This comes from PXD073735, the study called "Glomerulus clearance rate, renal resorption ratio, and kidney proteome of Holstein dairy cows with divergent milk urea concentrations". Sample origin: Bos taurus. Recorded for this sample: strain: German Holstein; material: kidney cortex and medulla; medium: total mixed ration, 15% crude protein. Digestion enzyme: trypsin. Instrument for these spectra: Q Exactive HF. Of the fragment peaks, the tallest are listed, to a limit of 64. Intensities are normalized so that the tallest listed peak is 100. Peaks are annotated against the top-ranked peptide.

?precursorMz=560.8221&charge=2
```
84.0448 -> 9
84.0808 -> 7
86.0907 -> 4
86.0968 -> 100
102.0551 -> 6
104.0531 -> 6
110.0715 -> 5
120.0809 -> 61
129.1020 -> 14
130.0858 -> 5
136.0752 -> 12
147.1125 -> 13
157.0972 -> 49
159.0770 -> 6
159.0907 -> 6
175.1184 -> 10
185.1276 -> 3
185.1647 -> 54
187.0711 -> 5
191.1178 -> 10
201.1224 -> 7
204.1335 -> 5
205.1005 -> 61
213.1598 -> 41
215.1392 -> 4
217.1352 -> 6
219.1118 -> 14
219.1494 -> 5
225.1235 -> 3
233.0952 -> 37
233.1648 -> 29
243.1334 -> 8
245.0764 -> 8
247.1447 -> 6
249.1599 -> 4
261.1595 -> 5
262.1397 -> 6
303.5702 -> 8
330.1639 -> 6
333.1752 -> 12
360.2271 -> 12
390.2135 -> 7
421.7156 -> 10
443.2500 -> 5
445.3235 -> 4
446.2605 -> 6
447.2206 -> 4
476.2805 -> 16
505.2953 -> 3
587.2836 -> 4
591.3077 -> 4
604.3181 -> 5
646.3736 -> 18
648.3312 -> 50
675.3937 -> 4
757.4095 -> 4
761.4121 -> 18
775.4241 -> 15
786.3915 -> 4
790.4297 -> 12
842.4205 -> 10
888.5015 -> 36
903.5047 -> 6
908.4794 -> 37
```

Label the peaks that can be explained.
86.0968: Imm-L/I, 120.0809: Imm-F, 185.1647: a2, 648.3312: y6, 213.1598: b2, 908.4794: y8, 233.1648: int FI-CO, 761.4121: y7, 476.2805: y4, 360.2271: b3, 175.1184: y1, 201.1224: int LS, 330.1639: int DTL, 247.1447: int VF, 219.1494: int VF-CO, 261.1595: int FI, 215.1392: int TL, 591.3077: y5

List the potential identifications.
LVFIGDTLSR
Estimated probability: 99%